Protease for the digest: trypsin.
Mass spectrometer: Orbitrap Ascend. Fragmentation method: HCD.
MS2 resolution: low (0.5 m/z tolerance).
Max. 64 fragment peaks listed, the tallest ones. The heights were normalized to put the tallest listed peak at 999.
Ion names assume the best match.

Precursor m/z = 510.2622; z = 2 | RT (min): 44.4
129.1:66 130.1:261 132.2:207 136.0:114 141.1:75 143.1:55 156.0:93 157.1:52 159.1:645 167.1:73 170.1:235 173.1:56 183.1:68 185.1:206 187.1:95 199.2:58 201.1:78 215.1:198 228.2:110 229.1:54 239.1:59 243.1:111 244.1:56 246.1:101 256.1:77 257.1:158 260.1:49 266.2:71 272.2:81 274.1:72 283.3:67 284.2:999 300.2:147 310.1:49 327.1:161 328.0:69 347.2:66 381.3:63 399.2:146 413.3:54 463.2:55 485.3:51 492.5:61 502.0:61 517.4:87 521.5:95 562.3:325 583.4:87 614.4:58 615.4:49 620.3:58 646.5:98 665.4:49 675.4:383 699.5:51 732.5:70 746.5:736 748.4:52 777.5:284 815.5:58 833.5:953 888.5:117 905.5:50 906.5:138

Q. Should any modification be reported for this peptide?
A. Yes, modified as follows: a heavy SILAC label on R8.

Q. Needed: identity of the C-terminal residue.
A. Arginine, i.e. R.

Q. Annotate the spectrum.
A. 136.0 Imm-Y, 167.1 y1-H2O, 185.1 y1, 246.1 a2, 256.1 b2-H2O, 257.1 b2-NH3, 266.2 y2-H2O, 274.1 b2, 284.2 y2, 327.1 b3-H2O, 381.3 y3-H2O, 399.2 y3, 562.3 y4, 675.4 y5, 746.5 y6, 815.5 y7-H2O, 833.5 y7

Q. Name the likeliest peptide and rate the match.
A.
* WSALYDVR[Label:13C(6)15N(4)] | 99%

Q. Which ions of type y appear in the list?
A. y1, y2, y3, y4, y5, y6 and y7.

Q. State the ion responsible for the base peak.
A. Ion y2 is the peak at m/z 284.2: the last 2 residues (VR), charge 1+.